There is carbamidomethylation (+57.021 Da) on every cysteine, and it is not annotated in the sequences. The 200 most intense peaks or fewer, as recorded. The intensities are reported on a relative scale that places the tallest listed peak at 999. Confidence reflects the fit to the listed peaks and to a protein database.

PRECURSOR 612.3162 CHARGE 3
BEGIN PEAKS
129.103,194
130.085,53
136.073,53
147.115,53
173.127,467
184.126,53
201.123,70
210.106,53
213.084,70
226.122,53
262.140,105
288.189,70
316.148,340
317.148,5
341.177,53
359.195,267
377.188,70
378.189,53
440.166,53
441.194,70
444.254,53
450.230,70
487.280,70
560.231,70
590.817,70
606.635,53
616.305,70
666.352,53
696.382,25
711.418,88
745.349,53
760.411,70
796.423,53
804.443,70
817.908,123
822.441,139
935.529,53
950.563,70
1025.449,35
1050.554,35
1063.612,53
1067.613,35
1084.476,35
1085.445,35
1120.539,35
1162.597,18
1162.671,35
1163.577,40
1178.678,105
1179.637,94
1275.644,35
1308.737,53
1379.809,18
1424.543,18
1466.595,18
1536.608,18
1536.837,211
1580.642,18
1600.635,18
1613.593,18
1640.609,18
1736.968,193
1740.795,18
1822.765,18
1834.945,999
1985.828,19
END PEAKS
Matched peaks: 147.115 is y1 | 262.140 is y2 | 359.195 is y3 | 487.280 is y4 | 1025.449 is y8 | 760.411 is y12++ | 817.908 is y13++ | 201.123 is b2 | 316.148 is b3 | 129.103 is y1-H2O | 130.085 is y1-NH3 | 341.177 is y3-H2O | 590.817 is y10-H3PO4++ | 1308.737 is y11-H3PO4 | 711.418 is y12-H3PO4++ | 1536.837 is y13-H3PO4 | 173.127 is a2 | 606.635 is precursor-NH3+++ | 317.148 is b3 isotope
Assignment: SIDIKPRIS[Phospho]EEKPDK
Assignment confidence: secure, 99%
Modifications: phosphorylation on S9
Matched intensity: 42%

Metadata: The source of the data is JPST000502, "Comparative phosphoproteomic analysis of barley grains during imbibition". Recorded for this sample: organism: Hordeum vulgare; strain: Golden Promise; material: embryo; extract: phosphopeptide enrichment (HAMMOC, titania). Digest: trypsin. Data acquired on TripleTOF 5600.